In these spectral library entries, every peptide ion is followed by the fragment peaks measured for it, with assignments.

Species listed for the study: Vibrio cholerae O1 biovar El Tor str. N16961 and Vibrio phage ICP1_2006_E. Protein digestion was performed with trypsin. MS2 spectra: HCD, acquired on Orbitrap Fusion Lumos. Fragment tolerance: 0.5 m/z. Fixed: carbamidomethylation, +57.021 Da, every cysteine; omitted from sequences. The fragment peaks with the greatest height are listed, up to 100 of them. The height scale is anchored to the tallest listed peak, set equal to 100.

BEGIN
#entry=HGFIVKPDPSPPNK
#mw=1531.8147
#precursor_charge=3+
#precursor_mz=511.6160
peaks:
129.03; 81 (y1-H2O)
130.04; 16
136.09; 8
141.07; 5
146.12; 5
147.13; 12 (y1)
157.00; 13
167.07; 18 (a2)
173.05; 4
181.09; 5
183.03; 5
185.01; 24
185.97; 5
195.09; 54 (b2)
196.05; 6
204.99; 5
209.10; 10
211.98; 10
213.07; 20
225.14; 7
226.03; 8
228.28; 9 (y4²⁺ or b4²⁺)
230.02; 6
233.05; 5
237.10; 7
238.15; 5
239.10; 21
240.00; 6
244.14; 6
251.05; 14
252.01; 8
253.97; 5
260.98; 17 (y2)
262.05; 9
264.04; 10
272.15; 4
273.35; 5
279.12; 5
281.11; 8
282.16; 5
283.01; 4
288.00; 6
292.10; 5
293.00; 4
296.01; 8
298.16; 5
306.07; 6
308.04; 5
309.08; 17
310.07; 9
318.12; 15
323.13; 8
324.08; 36 (b3-H2O)
327.08; 20
328.08; 8
334.25; 5
339.96; 5
341.16; 8
342.08; 44 (b3)
342.95; 17
358.08; 21 (y3)
359.00; 6 (y3 M+1)
365.17; 5
368.06; 5
378.99; 10
390.26; 8 (b7²⁺)
397.07; 8
410.04; 7
411.23; 8
412.09; 9
417.06; 5
427.09; 22
428.22; 4
437.03; 12
438.08; 12 (y4-NH3 or b4-NH3)
439.06; 6
439.88; 5
448.08; 6
450.00; 5
454.02; 4
455.14; 100 (y4 or b4)
456.12; 31
467.93; 5
476.08; 7
480.10; 7
493.10; 6
494.12; 18
526.15; 10
527.03; 5
531.35; 5
539.51; 4
540.35; 6
542.14; 8 (y5)
554.17; 21 (b5)
571.10; 4
621.17; 5
639.19; 19 (y6)
640.20; 10 (y6 M+1)
754.22; 7 (y7)
851.30; 9 (y8)
END
Conf.: high